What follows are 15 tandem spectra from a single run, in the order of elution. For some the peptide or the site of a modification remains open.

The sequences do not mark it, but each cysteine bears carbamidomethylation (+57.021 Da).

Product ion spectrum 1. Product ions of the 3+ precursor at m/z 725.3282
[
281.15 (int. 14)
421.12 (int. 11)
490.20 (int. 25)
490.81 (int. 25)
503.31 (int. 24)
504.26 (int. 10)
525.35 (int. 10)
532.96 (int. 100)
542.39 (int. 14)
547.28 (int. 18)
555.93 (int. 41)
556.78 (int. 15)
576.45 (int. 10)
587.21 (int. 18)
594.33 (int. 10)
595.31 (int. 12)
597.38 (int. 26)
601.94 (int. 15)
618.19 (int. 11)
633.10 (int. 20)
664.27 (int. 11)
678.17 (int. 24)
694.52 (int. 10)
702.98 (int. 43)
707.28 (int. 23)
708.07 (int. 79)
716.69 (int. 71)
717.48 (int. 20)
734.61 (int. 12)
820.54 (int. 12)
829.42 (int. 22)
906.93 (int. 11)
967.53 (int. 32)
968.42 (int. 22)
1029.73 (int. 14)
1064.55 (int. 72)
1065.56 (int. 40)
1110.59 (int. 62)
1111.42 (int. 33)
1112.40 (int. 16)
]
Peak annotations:
- y7, 707.28
- y9, 967.53
- y10, 1064.55
- y10++, 532.96
- b8, 1110.59
- b8++, 555.93
- b11++, 734.61
- b9-H2O++, 595.31
- b11+++ or b7++, 490.20
- y9 M+1, 968.42
- y10 M+1, 1065.56
- b8 M+1, 1111.42
Suggested sequence: RYMHNYNMPPYSTGETGR
Confidence: low

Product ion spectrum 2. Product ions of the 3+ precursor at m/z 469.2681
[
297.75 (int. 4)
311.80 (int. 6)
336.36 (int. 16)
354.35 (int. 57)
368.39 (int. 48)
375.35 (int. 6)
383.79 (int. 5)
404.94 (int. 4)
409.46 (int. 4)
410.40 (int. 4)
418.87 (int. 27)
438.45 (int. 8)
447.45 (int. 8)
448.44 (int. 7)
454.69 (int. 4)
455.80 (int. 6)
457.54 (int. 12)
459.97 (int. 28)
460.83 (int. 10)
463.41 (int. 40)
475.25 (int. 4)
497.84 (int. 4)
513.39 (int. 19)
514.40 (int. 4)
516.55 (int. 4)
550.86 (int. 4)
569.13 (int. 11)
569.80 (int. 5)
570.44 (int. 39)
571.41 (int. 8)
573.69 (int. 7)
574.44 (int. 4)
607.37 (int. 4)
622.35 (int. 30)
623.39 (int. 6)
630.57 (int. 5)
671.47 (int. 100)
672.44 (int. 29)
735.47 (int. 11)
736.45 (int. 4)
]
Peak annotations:
- y5, 513.39
- y6, 570.44
- y7, 671.47
- y7++, 336.36
- b4, 475.25
- b5, 622.35
- b6, 735.47
- b6++, 368.39
- b7++, 418.87
- y9-H2O++, 457.54
- b8-H2O++, 438.45
- p-H2O+++, 463.41
- y5 M+1, 514.40
- y6 M+1, 571.41
- b5 M+1, 623.39
- y7 M+1, 672.44
- b6 M+1, 736.45
Suggested sequence: KAQM[Oxidation]FITGPGVIK
Confidence: very high
Calculated mass: 1404.7799 Da
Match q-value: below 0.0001
Taxon: Cutibacterium granulosum

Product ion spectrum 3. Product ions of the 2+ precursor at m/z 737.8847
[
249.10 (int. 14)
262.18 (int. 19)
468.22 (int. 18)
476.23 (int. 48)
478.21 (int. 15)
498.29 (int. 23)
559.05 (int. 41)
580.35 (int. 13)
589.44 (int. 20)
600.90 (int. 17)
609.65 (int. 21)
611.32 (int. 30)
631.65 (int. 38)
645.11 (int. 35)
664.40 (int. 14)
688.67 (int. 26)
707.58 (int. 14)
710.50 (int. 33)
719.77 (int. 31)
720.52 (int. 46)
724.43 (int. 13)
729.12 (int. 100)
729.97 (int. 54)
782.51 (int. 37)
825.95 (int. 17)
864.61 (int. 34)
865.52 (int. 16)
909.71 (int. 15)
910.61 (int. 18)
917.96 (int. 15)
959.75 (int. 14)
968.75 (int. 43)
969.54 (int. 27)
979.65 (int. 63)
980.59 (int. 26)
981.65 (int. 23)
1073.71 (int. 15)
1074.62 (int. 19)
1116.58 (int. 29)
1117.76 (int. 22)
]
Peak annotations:
- y2, 262.18
- y4, 476.23
- y5, 589.44
- y7, 864.61
- y8, 979.65
- y9, 1116.58
- y9++, 559.05
- y10++, 609.65
- y11++, 645.11
- y12++, 688.67
- b6, 611.32
- b5-H2O, 478.21
- a5, 468.22
- p-H2O++, 729.12
- y7 M+1, 865.52
- y8 M+1, 980.59
- y9 M+1, 1117.76
Suggested sequence: VSATHDQFLTISR
Confidence: very high
Calculated mass: 1473.7576 Da
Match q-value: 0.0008

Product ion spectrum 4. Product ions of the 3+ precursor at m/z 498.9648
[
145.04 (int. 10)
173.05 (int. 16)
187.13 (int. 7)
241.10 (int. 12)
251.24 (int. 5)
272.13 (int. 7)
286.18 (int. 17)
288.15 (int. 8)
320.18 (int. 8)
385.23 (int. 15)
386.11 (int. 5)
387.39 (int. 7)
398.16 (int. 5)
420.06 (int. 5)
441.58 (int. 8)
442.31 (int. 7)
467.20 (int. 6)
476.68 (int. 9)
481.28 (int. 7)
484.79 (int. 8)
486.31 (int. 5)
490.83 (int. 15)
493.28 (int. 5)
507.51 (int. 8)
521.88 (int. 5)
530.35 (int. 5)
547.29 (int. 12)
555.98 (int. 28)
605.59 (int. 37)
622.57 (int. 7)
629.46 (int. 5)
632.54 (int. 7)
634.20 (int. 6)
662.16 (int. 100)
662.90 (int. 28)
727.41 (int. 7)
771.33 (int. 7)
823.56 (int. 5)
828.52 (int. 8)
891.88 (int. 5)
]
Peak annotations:
- y2, 272.13
- y4, 547.29
- y9++, 555.98
- y10++, 605.59
- y11++, 662.16
- b2, 173.05
- b3, 286.18
- b4, 385.23
- a2, 145.04
- b4 M+1, 386.11
Suggested sequence: TALVVHLVDKFPR
Confidence: very high
Calculated mass: 1493.8718 Da
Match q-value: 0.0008

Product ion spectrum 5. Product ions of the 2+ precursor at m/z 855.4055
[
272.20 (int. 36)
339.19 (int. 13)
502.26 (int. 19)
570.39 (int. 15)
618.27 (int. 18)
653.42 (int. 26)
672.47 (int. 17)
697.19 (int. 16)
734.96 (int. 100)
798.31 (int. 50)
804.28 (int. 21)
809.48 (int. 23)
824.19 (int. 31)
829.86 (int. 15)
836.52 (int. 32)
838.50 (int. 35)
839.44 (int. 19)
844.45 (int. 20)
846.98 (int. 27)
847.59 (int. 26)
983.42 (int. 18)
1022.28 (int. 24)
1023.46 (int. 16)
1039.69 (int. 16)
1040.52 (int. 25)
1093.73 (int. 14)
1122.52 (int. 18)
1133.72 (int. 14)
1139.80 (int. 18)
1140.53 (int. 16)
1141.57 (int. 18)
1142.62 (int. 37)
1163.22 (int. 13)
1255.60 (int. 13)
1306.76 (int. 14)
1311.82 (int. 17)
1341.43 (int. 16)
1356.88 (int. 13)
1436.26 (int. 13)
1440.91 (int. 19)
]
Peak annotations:
- y2, 272.20
- y4, 502.26
- y10, 1140.53
- y14++, 734.96
- b6, 570.39
- b11, 1093.73
- y10-H2O, 1122.52
- b7-H2O, 653.42
Suggested sequence: LQSAGITGM[Oxidation]SMDMVPR
Confidence: moderate
Alternatives: LQSAGITGMSM[Oxidation]DMVPR (very low)
Taxon: Cutibacterium granulosum

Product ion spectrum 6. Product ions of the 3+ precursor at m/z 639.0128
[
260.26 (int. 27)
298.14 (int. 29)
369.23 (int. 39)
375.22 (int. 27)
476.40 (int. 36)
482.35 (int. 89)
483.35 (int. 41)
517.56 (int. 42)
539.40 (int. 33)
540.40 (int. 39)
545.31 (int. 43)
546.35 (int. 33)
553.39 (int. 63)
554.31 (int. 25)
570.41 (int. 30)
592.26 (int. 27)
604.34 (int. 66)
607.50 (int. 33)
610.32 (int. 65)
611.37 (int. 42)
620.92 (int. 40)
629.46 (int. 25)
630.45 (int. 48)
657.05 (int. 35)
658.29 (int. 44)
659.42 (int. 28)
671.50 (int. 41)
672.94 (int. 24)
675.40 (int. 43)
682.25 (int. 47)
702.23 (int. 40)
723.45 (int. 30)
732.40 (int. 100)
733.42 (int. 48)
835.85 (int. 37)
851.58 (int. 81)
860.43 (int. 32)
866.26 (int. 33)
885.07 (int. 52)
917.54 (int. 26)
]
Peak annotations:
- y2, 260.26
- y3, 375.22
- y4, 476.40
- y5, 604.34
- y6, 675.40
- y7, 732.40
- y9, 860.43
- y10, 917.54
- y12++, 545.31
- y15++, 682.25
- y19++, 866.26
- b3, 298.14
- b4, 369.23
- b5, 482.35
- b6, 553.39
- b14++, 592.26
- b15++, 620.92
- b20++, 885.07
- y15-H2O++, 672.94
- b6 M+1, 554.31
- y7 M+1, 733.42
Suggested sequence: IALAIAGSEATGGAGAQTDIK
Confidence: very high
Calculated mass: 1914.0058 Da
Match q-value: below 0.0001
Taxon: Cutibacterium granulosum

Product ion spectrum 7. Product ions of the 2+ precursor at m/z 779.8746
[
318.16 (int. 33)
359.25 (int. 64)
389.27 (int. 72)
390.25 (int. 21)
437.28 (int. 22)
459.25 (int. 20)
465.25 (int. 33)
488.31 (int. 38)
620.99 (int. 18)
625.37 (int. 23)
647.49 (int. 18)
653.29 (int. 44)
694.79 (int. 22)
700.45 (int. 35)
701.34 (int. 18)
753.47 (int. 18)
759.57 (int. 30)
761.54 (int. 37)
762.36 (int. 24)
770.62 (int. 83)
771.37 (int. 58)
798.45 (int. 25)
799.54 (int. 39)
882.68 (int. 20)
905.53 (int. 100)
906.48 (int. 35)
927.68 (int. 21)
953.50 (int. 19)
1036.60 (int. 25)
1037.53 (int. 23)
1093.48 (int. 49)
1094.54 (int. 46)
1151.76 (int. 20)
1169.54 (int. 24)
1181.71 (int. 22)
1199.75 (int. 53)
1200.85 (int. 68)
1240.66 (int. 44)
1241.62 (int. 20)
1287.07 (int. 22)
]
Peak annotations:
- y4, 389.27
- y5, 488.31
- y8, 761.54
- y10, 905.53
- y11, 1036.60
- y12, 1093.48
- y13, 1240.66
- y13++, 620.99
- y14++, 694.79
- b3, 318.16
- b4, 465.25
- b6, 653.29
- b12, 1169.54
- a4, 437.28
- a6, 625.37
- p-H2O++, 770.62
- y4 M+1, 390.25
- y10 M+1, 906.48
- y13 M+1, 1241.62
Suggested sequence: AVFFGMGSDGTVGANK via the M+1 peak
Confidence: high
Calculated mass: 1556.7293 Da

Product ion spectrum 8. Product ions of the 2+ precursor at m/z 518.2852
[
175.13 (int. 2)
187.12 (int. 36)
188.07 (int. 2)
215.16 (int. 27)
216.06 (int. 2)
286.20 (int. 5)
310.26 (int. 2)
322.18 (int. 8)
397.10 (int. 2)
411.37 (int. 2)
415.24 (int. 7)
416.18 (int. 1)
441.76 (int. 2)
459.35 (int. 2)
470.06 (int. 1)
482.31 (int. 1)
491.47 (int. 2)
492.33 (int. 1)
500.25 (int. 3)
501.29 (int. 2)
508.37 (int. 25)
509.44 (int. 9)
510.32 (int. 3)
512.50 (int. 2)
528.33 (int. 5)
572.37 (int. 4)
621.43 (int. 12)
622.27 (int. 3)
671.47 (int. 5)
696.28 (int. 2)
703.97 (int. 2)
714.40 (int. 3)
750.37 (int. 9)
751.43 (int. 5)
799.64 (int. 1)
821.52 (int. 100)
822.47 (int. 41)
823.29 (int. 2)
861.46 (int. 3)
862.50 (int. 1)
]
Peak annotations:
- y1, 175.13
- y2, 322.18
- y3, 508.37
- y4, 621.43
- y5, 750.37
- y6, 821.52
- y6++, 411.37
- b2, 215.16
- b3, 286.20
- b4, 415.24
- b5, 528.33
- b6, 714.40
- b7, 861.46
- a2, 187.12
- a5, 500.25
- b4 M+1, 416.18
- y4 M+1, 622.27
- y5 M+1, 751.43
- y6 M+1, 822.47
- b7 M+1, 862.50
Suggested sequence: TIAEIWFR
Confidence: very high
Calculated mass: 1034.5549 Da
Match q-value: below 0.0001
Taxon: Cutibacterium granulosum

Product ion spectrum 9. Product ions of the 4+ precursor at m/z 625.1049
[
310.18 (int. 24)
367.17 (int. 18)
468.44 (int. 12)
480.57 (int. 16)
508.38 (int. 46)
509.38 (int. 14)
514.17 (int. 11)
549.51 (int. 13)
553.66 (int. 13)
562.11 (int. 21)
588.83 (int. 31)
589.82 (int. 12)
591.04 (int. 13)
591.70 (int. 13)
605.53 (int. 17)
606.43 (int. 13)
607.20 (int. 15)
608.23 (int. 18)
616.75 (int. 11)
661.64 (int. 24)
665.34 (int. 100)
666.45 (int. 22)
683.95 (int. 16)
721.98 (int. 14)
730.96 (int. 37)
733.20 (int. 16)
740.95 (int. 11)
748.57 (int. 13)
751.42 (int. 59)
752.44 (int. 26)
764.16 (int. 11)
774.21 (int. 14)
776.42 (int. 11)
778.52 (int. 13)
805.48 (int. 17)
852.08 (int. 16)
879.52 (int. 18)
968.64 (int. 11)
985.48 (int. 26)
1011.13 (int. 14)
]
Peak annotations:
- y2, 310.18
- y3, 367.17
- y6, 665.34
- y7, 778.52
- y8, 879.52
- y14++, 661.64
- b9++, 468.44
- b12++, 588.83
- y5 or b13-H2O++, 608.23
- y6 M+1, 666.45
Suggested sequence: KMHVIVVGAGLAGSGVAATLGQLGYK
Confidence: high
Calculated mass: 2496.3886 Da
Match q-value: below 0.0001
Taxon: Cutibacterium granulosum

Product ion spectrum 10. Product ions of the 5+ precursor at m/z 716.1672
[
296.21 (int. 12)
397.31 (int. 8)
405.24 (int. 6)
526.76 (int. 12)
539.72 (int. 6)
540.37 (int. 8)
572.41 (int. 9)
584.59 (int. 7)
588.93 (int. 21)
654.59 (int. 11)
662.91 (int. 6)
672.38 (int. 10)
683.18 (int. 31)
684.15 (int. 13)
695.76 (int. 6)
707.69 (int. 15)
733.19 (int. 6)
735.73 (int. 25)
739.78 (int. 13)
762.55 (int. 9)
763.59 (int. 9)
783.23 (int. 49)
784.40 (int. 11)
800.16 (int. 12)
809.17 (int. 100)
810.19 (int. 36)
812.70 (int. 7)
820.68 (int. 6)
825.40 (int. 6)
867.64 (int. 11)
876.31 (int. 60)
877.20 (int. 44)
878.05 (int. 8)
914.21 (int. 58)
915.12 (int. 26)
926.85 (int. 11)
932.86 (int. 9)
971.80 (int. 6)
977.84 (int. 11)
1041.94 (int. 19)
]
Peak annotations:
- y6++, 405.24
- y9++, 526.76
- y12++, 683.18
- y14++, 783.23
- y15++, 876.31
- y16++, 932.86
- y17+++, 654.59
- b14++, 735.73
- b17++, 914.21
- b15++ or y6, 809.17
Suggested sequence: HVHATIVGEHGDSEFPLWSIAQISGVPIHEWK
Confidence: high
Calculated mass: 3575.7950 Da
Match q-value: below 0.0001
Taxon: Cutibacterium granulosum

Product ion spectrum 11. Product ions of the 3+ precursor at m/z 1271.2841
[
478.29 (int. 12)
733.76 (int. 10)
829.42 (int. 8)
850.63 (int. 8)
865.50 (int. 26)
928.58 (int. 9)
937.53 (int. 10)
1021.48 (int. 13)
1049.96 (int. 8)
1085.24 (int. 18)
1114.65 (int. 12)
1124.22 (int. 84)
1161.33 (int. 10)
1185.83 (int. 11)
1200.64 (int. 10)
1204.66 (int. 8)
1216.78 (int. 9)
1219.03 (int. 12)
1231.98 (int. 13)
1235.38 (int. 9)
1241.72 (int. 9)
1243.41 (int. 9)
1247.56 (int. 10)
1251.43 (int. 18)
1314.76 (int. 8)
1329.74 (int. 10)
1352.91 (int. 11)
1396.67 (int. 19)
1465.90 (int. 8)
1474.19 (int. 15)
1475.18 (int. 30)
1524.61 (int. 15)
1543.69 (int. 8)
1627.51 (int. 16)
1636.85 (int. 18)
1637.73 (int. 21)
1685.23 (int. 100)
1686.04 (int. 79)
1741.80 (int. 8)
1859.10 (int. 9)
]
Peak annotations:
- y12, 1329.74
- y13++, 733.76
- y15, 1636.85
- y22++, 1216.78
- y27++, 1474.19
- y31++, 1685.23
- y32++, 1741.80
- y32+++, 1161.33
- b8, 865.50
- b10, 1021.48
- b12, 1251.43
- b14, 1543.69
- b21++, 1124.22
- y30-H2O++, 1627.51
- y15 M+1, 1637.73
Suggested sequence: SQDLPPQVGVMVEYTGEDTEAVHGVCLQIAAMNPR
Confidence: high
Calculated mass: 3810.8015 Da
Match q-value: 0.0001
Taxon: Cutibacterium granulosum

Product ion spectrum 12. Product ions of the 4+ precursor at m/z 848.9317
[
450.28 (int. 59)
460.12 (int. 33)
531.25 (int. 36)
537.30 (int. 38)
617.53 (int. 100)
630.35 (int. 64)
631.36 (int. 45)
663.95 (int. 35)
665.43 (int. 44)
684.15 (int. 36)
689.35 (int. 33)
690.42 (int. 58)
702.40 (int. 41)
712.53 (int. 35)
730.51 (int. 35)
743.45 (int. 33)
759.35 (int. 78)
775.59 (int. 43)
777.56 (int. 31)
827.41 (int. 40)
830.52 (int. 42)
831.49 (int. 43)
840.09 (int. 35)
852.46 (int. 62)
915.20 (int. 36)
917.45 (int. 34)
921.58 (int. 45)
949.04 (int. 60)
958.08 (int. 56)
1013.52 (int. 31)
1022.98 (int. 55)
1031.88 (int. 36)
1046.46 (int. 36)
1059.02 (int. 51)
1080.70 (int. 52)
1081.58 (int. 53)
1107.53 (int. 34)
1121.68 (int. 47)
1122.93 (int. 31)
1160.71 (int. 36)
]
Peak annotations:
- y7, 689.35
- y8, 852.46
- y21++, 1031.88
- b7, 690.42
- b12++, 630.35
- b14++, 730.51
- b22++, 1080.70
Suggested sequence: SVAMTEAQLKAEAEGAESTAIAGPINYTVTVGGR
Confidence: low

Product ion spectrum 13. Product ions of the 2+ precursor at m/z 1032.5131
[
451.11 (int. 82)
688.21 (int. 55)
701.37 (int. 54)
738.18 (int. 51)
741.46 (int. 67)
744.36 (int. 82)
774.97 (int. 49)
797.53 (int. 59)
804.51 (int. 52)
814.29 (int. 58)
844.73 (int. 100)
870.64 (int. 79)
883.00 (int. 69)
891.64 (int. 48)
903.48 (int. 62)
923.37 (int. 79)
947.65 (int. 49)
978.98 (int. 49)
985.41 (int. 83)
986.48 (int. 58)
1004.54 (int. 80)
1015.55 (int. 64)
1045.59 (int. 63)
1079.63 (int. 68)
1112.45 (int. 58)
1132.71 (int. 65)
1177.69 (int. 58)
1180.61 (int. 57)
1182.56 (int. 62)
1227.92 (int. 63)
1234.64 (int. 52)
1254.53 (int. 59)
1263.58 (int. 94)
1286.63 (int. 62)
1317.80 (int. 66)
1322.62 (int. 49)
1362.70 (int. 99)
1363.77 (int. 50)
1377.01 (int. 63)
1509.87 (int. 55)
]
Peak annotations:
- y8, 891.64
- y10, 1079.63
- b6, 744.36
- b9, 985.41
- b12, 1286.63
- b9 M+1, 986.48
Suggested sequence: REEISEIGAGMICAVMGLK
Confidence: low

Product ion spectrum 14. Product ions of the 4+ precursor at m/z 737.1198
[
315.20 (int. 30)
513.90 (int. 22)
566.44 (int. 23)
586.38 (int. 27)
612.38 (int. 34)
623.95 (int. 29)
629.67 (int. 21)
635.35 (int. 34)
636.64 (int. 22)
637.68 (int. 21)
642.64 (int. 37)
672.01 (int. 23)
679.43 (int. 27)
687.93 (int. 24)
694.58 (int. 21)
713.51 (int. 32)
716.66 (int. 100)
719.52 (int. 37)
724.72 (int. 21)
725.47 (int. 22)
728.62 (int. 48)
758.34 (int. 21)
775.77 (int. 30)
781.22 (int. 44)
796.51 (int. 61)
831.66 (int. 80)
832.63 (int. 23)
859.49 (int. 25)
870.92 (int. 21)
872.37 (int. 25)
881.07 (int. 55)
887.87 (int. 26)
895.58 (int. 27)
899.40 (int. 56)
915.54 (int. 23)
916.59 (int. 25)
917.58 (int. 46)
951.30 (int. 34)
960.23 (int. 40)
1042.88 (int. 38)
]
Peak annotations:
- y5, 635.35
- y9++, 566.44
- y10++, 623.95
- y11++, 687.93
- y12++, 716.66
- y13++, 781.22
- y14++, 831.66
- y15++, 887.87
- y16++, 916.59
- y17++, 960.23
- b2, 315.20
- b13++ or y20-H2O+++, 758.34
Suggested sequence: WKPMIEEISGLTEGQDFHLVFSPER
Confidence: very high
Calculated mass: 2944.4429 Da
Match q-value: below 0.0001
Taxon: Cutibacterium granulosum

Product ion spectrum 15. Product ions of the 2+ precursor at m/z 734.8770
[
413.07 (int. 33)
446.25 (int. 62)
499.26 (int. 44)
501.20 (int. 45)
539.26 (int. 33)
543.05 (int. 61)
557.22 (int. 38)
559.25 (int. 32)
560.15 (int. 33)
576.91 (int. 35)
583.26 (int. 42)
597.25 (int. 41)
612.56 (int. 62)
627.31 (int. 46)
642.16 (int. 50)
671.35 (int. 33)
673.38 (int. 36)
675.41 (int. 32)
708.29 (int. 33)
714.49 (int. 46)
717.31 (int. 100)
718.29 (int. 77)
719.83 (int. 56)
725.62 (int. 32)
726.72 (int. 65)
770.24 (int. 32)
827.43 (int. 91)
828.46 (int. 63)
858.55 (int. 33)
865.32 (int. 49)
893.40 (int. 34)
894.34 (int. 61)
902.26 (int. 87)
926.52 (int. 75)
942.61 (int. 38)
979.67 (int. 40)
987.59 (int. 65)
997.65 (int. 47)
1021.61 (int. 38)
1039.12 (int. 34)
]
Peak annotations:
- y5, 627.31
- y7, 827.43
- y8, 926.52
- y9, 997.65
- y9++, 499.26
- b6, 543.05
- b7 or y12++, 642.16
- p-H2O++, 725.62
Suggested sequence: ADLDGAVSIHSVER
Confidence: high
Calculated mass: 1467.7318 Da
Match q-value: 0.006

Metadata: organism=Cutibacterium granulosum DSM 20700. Enzyme: trypsin. Spectra were recorded on Orbitrap Fusion Lumos using CID fragmentation. Fragment masses are of low resolution, good to about 0.5 m/z.